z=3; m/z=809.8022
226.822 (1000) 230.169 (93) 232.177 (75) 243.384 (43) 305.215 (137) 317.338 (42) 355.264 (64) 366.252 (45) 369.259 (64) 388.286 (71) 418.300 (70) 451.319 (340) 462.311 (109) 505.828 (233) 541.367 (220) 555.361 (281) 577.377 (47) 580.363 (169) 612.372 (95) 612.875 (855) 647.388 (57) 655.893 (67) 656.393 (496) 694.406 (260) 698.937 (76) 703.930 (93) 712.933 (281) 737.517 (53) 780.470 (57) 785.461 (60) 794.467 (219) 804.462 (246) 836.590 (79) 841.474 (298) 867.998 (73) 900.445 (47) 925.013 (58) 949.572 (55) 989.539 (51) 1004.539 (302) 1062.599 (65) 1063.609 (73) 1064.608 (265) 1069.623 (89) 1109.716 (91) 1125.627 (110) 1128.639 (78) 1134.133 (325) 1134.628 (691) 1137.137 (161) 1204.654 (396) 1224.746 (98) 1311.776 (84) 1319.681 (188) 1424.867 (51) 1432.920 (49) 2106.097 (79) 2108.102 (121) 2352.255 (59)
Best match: [+304.2071]-K[+304.2071]VSSVNSIYFNEK[+304.2071], fairly confident
Mods: a TMTpro tag on the N-terminus, a TMTpro tag on K1 and a TMTpro tag on K13
Chemical formula: C92[13C]21H182N20[15N]6O31
Monoisotopic mass: 2426.3991 Da
Error: -5.9 ppm
Share of listed intensity explained: 31%
Source protein: Similar to cell wall-associated protein wapA (Bd0109, Q6MRH5)
Organism: Bdellovibrio bacteriovorus
Measured neutral mass: 2426.385 Da
Residues whose order the peaks leave open: none
Ion assignments:
ion	m/z
y7	1204.654
y1	451.319
y5	1004.539
y4	841.474
b5^2+	555.361
y3	694.406
b4^2+	505.828
y2	580.363
whole tag	305.215
b3^2+	462.311
b8-NH3^2+	703.930
b5	1109.716
b2	836.590
b7^2+	655.893
b1^2+	369.259
b9-NH3^2+	785.461
b7-NH3^2+	647.388
b1	737.517

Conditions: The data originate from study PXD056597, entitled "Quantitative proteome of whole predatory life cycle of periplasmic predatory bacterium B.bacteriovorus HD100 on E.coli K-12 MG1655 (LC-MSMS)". The sample analysed here came from Bdellovibrio bacteriovorus HD100. Recorded for this sample: strain: HD100 and K-12 MG1655; material: cell pellet; genotype: wild type; medium: Ca/HEPES buffer. The sample was digested using trypsin. The experiment used Orbitrap Fusion Lumos as its mass spectrometer.